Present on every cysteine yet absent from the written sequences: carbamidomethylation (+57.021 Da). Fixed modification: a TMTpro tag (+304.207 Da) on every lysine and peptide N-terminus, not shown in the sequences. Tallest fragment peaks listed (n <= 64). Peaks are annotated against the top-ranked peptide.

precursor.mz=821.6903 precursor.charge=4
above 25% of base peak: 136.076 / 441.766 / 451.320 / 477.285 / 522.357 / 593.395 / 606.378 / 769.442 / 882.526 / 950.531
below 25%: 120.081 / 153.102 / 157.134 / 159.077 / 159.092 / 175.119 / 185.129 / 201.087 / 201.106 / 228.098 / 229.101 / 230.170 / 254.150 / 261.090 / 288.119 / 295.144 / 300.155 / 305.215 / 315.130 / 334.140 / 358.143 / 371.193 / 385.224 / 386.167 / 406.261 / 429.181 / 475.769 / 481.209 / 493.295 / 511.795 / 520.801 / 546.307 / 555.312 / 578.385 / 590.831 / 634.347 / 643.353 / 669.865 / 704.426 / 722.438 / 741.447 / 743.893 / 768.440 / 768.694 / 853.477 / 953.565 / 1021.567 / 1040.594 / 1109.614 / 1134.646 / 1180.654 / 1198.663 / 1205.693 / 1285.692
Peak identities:
b4: 769.442
y6: 950.531
b3: 606.378
y1: 451.320
y2: 522.357
Y immonium: 136.076
b5: 882.526
y3: 593.395
internal-PM-CO: 201.106
y4: 722.438
b6: 953.565
F immonium: 120.081
y6++: 475.769
internal-PM: 229.101
internal-PME: 358.143
y7: 1021.567
internal-FAD: 334.140
b7: 1040.594
internal-APME: 429.181
y5: 853.477
internal-LA: 185.129
a4: 741.447
internal-AS: 159.077
internal-FFAD: 481.209
internal-ADI: 300.155
y4-H2O: 704.426
b2: 493.295
internal-AE: 201.087
internal-SAE: 288.119
y9: 1205.693
internal-LA-CO: 157.134
b1: 406.261
b9-H2O: 1180.654
tag ion: 305.215
internal-ADIA: 371.193
internal-ME: 261.090
internal-FF: 295.144
y8: 1134.646
b9: 1198.663
b10: 1285.692
b8-H2O: 1109.614
a3: 578.385
Rank 1: TSLYLASSASAEFFADIALAPMEAAK, 99%
Modified residues: only the fixed ones | Formula: C137[13C]14H237N29[15N]4O45S | Calculated monoisotopic mass: 3282.7343 Da | Precursor mass error: -0.7 ppm | Backbone bonds with an ion: 18 of 25 | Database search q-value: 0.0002 | Source protein: Solute carrier family 25 member 3 (Slc25a3, Q8VEM8) | Neutral mass: 3282.732 Da

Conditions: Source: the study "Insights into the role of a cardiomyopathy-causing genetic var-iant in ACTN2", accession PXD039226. Species of origin: Mus musculus. enzyme=trypsin. The data come from Q Exactive HF.